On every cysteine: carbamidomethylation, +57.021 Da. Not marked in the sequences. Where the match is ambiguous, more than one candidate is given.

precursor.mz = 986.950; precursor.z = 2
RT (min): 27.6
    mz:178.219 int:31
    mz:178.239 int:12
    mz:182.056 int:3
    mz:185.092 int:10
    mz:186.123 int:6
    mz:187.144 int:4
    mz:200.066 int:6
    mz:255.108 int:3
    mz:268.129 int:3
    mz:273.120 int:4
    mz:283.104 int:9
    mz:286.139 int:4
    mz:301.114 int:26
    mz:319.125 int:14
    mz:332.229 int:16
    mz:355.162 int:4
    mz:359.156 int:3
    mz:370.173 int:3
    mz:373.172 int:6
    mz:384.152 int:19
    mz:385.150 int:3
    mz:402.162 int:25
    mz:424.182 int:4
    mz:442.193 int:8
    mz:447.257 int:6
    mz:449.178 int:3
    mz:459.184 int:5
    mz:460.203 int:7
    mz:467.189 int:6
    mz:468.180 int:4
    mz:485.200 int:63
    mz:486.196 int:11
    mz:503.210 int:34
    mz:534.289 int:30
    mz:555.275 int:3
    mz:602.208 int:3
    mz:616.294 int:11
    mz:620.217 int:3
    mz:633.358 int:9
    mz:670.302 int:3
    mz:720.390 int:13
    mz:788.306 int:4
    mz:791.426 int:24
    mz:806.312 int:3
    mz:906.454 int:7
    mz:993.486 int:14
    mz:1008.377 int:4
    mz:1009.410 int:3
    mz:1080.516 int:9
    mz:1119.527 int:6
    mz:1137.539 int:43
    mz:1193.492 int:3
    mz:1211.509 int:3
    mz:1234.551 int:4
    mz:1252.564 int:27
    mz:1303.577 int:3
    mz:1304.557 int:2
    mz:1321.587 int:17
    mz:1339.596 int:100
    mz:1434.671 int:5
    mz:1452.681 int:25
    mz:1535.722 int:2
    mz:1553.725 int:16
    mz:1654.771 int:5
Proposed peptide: (carb)-SSTTTISDGSSDASVSDGKK (confidence 85%)
Theoretical neutral mass: 1971.8869 Da
Explained intensity: 67%
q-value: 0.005
Measured neutral mass: 1971.885 Da
Order not fixed by the main ion series: S1-T3, G18-K20
Peak annotations: int. GK 186.123 | b2-H2O 200.066 | b3-H2O 301.114 | b3 319.125 | y3 332.229 | int. VSDG 359.156 | int. ISDG 373.172 | b4-H2O 402.162 | y4 447.257 | b5-H2O 503.210 | y5 534.289 | b6-H2O 616.294 | y6 633.358 | y14^2+ 670.302 | y7 720.390 | y8 791.426 | y9 906.454 | y10 993.486 | y11 1080.516 | y12-H2O 1119.527 | y12 1137.539 | y13-H2O 1234.551 | y13 1252.564 | y14-H2O 1321.587 | y14 1339.596 | y15-H2O 1434.671 | y15 1452.681 | y16-H2O 1535.722 | y16 1553.725 | y17 1654.771

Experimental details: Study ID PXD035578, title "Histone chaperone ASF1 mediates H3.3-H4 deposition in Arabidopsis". Sample: Arabidopsis thaliana. The study asks whether the Arabidopsis histone chaperone ASF1 works with the HIRA (H3.3) or CAF-1 (H3.1) deposition pathway. Immunoprecipitation-mass spectrometry of tagged ASF1A and ASF1B from inflorescences identified interacting proteins, alongside genetic, chromatin and transcriptomic analyses of asf1 mutants. Protease: trypsin. Fragmentation technique: HCD.